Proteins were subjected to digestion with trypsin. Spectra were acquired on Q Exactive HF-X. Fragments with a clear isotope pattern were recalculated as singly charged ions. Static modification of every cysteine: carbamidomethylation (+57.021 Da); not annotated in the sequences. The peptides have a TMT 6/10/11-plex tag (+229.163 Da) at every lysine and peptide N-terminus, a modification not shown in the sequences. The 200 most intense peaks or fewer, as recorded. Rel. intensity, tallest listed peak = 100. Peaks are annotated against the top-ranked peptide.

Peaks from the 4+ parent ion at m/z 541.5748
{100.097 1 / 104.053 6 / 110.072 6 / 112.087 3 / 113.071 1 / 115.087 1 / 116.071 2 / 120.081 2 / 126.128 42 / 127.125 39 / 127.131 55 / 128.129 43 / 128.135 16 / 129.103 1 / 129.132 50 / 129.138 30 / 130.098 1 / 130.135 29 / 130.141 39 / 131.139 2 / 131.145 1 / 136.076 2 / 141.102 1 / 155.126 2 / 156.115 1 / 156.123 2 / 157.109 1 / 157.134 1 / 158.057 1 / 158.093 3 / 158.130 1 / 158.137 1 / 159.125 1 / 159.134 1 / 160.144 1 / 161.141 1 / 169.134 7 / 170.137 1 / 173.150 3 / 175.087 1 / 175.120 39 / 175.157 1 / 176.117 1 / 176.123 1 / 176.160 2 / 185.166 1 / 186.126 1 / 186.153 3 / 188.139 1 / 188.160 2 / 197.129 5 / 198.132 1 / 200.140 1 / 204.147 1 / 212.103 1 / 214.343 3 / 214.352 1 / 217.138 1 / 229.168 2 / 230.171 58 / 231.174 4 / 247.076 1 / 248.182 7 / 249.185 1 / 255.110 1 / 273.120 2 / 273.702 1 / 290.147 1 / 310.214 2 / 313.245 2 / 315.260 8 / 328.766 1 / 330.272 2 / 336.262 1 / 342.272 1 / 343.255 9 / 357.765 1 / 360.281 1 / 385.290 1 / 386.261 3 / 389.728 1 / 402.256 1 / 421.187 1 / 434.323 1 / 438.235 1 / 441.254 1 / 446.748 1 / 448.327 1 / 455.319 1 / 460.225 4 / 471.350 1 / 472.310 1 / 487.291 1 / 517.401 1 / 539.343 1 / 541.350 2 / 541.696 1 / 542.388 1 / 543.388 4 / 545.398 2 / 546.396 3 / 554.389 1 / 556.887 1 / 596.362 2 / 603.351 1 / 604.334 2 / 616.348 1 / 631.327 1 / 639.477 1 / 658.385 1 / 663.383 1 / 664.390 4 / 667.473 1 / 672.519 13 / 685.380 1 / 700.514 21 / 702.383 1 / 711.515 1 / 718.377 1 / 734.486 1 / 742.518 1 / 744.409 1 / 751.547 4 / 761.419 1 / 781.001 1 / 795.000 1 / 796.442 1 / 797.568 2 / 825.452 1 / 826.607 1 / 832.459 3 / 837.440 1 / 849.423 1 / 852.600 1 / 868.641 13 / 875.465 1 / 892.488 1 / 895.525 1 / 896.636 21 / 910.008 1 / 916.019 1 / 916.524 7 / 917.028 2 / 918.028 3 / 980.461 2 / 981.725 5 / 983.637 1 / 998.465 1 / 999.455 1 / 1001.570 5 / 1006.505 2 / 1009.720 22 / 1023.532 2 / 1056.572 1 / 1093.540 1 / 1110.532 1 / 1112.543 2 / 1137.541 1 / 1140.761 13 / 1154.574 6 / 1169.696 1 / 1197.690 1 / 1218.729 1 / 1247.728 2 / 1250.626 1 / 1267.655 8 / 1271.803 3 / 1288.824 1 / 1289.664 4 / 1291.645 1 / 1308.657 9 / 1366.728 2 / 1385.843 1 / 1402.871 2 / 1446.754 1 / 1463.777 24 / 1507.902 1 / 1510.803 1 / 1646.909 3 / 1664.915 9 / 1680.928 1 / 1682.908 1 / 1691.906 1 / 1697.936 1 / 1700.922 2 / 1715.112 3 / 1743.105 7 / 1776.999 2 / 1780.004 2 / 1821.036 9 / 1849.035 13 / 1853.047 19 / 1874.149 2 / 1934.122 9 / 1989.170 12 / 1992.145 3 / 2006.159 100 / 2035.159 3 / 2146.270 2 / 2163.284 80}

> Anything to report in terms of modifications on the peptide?
No modification to report.

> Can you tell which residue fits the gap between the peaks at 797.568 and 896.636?
Observed difference: 99.068. Matching residue: valine (V). Residue mass: 99.068.

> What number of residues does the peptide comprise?
Residue count: 12.

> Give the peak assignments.
175.120 y1 +R; 290.147 y2 +D; 421.187 y3 +M; 389.728 y4^2+ +K; 892.488 y5 +N; 446.748 y5^2+; 1023.532 y6 +M; 1154.574 y7 +M; 1267.655 y8 +L; 1366.728 y9 +V; 1463.777 y10 +P; 1821.036 y11 +K; 343.255 b1 +I; 700.514 b2 +K; 797.568 b3 +P; 896.636 b4 +V; 1009.720 b5 +L; 1140.761 b6 +M; 1271.803 b7 +M; 1385.843 b8 +N; 1743.105 b9 +K; 1874.149 b10 +M; 1989.170 b11 +D; 157.109 y1-H2O; 158.093 y1-NH3; 273.120 y2-NH3; 761.419 y4-NH3; 875.465 y5-NH3; 438.235 y5-NH3^2+; 1006.505 y6-NH3; 1137.541 y7-NH3; 1250.626 y8-NH3; 1446.754 y10-NH3; 315.260 a1; 672.519 a2; 868.641 a4; 981.725 a5; 1715.112 a9; 2163.284 precursor; 310.214 internal PVL; 441.254 internal PVLM; 554.389 internal KPV; 603.351 internal MNK; 604.334 internal KMD; 667.473 internal KPVL; 718.377 internal NKMD; 104.053 imm(M); 112.087 imm(R-NH3); 230.171 whole tag; 126.128 reporter ion; 127.125 reporter ion; 127.131 reporter ion; 128.129 reporter ion; 128.135 reporter ion; 129.132 reporter ion; 129.138 reporter ion; 130.135 reporter ion; 130.141 reporter ion; 131.139 reporter ion; 131.145 reporter ion; 176.123 y1 M+1; 231.174 whole tag M+1

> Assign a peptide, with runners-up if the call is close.
IKPVLMMNKMDR [0.99]

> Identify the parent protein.
Elongation factor 2 (EEF2, P13639), residues 151 to 162.

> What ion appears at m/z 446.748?
m/z 446.748 corresponds to y5^2+, i.e. the last 5 residues (NKMDR), charge 2+.